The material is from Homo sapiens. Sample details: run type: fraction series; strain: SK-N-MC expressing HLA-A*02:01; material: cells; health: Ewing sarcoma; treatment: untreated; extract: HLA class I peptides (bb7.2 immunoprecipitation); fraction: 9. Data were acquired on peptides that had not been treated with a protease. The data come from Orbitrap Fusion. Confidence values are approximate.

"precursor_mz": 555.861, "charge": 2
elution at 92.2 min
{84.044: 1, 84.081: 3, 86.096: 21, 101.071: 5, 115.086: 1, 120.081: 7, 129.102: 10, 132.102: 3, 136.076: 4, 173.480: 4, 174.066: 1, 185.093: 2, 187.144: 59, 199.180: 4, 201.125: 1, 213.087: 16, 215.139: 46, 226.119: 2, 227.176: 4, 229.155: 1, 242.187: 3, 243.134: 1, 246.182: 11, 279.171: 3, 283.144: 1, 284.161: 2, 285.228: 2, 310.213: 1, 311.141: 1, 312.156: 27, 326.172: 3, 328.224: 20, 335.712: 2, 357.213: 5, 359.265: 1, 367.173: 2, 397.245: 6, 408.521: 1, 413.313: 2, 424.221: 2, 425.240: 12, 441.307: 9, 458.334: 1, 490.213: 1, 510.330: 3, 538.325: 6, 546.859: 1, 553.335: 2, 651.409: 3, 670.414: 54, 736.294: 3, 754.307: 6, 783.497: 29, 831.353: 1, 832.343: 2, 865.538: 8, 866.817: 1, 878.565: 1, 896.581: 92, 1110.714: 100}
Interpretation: TLLLPDVIKV, near certain
Modified residues: none
Share of listed intensity explained: 85%
Bonds covered: 6 of 9
Species: Homo sapiens
Neutral mass: 1109.707 Da
Peak identities:
84.081	immonium K-NH3
86.096	immonium L/I
185.093	internal PD-CO
187.144	a2
199.180	internal LL-CO
213.087	internal PD
215.139	b2
227.176	internal LL
229.155	y2-NH3
242.187	internal IK
246.182	y2
310.213	b3-H2O
312.156	internal PDV
326.172	internal LPD
328.224	b3
335.712	y6++
359.265	y3
413.313	a4
425.240	internal LPDV
441.307	b4
458.334	y4
546.859	precursor-H2O++
553.335	internal PDVIK
670.414	y6
783.497	y7
865.538	b8
878.565	y8-H2O
896.581	y8
1110.714	precursor